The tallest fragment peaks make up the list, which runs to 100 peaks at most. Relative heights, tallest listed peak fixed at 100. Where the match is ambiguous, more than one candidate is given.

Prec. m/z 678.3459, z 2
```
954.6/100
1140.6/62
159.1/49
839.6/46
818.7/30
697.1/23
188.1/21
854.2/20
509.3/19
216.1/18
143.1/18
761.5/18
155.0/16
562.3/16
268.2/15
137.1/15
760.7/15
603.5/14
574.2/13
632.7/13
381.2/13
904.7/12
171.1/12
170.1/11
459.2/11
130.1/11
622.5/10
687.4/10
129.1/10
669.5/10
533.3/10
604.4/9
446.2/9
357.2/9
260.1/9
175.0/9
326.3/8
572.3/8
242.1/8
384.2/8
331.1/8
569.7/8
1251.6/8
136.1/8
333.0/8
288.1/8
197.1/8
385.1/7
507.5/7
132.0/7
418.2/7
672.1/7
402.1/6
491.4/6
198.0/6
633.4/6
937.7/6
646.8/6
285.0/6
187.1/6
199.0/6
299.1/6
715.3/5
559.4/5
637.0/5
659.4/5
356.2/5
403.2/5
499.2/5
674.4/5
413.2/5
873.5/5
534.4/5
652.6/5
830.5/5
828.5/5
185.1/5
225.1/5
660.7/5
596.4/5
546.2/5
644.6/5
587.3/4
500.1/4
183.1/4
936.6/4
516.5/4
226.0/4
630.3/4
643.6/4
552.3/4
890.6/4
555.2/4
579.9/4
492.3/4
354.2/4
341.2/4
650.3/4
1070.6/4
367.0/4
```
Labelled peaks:
y1-18 137.1
y1 155.0
immonium W 159.1
a2 188.1
b2 216.1
y2 268.2
y3 381.2
b3-18 384.2
b3 402.1
y4-18 491.4
b4-18 499.2
y4 509.3
y5 622.5
p-18^2 669.5
y7 839.6
y8-18 936.6
y8 954.6
b9-18 1070.6
y9 1140.6
Proposed sequence: NTWDC(+57.02)GLQILK(+8.01)
Posterior probability: 99%
Chemical formula: C53[13C]6H94N14[15N]2O18S
Calculated mass: 1354.6795 Da
Error: -1.6 ppm
Intensity explained: 41%
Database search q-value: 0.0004

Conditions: This sample is of Homo sapiens origin. Recorded for this sample: strain: HEK293 Flp-In T-REx; material: whole cell lysate; medium: SILAC DMEM high glucose with 10% dialyzed FBS; time: 72 h after siRNA transfection; silac mix: TRABD siRNA versus non-targeting siRNA. Digested with trypsin. MS instrument: Orbitrap Ascend | fragmentation: HCD. Fragment m/z values are accurate only to about 0.5.